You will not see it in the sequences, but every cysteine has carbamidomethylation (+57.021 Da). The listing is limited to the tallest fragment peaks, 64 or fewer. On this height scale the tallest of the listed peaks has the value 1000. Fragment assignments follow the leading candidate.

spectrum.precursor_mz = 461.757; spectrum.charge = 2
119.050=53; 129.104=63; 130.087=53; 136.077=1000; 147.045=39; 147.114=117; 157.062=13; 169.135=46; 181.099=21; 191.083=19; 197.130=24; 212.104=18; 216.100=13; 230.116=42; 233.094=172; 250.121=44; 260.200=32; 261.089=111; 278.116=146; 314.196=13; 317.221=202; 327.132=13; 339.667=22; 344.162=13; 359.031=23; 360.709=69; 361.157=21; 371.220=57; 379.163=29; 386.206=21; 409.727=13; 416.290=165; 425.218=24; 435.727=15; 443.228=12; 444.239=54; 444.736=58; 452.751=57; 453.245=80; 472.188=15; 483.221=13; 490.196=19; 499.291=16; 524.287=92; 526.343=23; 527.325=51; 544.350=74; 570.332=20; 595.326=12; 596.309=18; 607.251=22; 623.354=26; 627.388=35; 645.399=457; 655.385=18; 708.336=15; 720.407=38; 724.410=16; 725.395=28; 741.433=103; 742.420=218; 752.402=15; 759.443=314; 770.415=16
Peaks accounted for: y(1) +K at 147.114; y(2) +L at 260.200; y(3) +G at 317.221; y(4) +V at 416.290; y(5) +Q at 544.350; y(6) +T at 645.399; y(7) +N at 759.443; b(2) +YN at 278.116; b(3) +T at 379.163; y(1)-H2O at 129.104; y(1)-NH3 at 130.087; y(5)-NH3 at 527.325; y(6)-H2O at 627.388; y(6)-H2O++ at 314.196; y(7)-H2O at 741.433; y(7)-NH3 at 742.420; y(7)-H2O++ at 371.220; b(2)-NH3 at 261.089; b(3)-H2O at 361.157; b(4)-NH3 at 490.196; a(2) at 250.121; p-H2O++ at 452.751; p-NH3++ at 453.245; internal TQ-H2O at 212.104; internal NT at 216.100; internal TQ at 230.116; internal NTQ at 344.162; internal TQVG at 386.206; internal NTQV at 443.228; immonium Y at 136.077
Peptide matches:
- YNTQVGLK (secure)
Modified residues: none
Theoretical neutral mass: 921.4920 Da
Intensity explained: 77%
Neutral mass: 921.499 Da
Order not shown by the fragments: none

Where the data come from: Species of origin: Homo sapiens. Cleaved with trypsin. The fragmentation method was HCD.